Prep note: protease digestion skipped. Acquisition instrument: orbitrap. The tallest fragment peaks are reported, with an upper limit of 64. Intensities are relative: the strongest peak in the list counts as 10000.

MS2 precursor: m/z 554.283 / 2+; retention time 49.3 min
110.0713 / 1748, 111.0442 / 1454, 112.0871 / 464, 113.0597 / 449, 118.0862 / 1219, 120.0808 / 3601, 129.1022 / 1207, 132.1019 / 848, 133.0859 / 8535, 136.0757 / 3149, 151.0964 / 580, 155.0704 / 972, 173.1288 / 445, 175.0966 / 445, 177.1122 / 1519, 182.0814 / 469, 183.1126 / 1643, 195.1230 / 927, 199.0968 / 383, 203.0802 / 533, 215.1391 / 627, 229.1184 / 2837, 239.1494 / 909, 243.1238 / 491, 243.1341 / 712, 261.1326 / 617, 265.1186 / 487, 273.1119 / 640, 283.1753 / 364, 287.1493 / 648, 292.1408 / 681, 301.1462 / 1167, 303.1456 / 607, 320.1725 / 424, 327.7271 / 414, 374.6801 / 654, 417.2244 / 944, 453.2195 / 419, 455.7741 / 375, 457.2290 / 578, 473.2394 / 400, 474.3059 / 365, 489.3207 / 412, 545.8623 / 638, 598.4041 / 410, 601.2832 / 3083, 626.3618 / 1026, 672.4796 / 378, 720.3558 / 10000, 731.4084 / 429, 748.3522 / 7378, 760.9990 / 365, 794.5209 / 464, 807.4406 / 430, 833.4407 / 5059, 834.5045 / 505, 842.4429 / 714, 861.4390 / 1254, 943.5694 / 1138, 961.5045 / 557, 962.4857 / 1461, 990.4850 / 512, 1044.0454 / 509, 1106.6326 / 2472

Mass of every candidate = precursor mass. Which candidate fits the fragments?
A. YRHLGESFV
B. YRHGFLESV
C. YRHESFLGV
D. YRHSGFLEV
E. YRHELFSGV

D, that is, YRHSGFLEV. b and y ions that find a matching peak: 4 for A, 4 for B, 4 for C, 9 for D and 4 for E.

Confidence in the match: 99%
Peak identities: 110.0713 = H immonium, 112.0871 = R-NH3 immonium, 118.0862 = y(1), 120.0808 = F immonium, 136.0757 = Y immonium, 229.1184 = y(2)-H2O, 292.1408 = b(5)-H2O++, 301.1462 = b(5)++, 303.1456 = b(2)-NH3, 320.1725 = b(2), 374.6801 = b(6)++, 457.2290 = b(3), 601.2832 = b(5), 720.3558 = a(6), 748.3522 = b(6), 833.4407 = a(7), 861.4390 = b(7), 962.4857 = a(8), 990.4850 = b(8)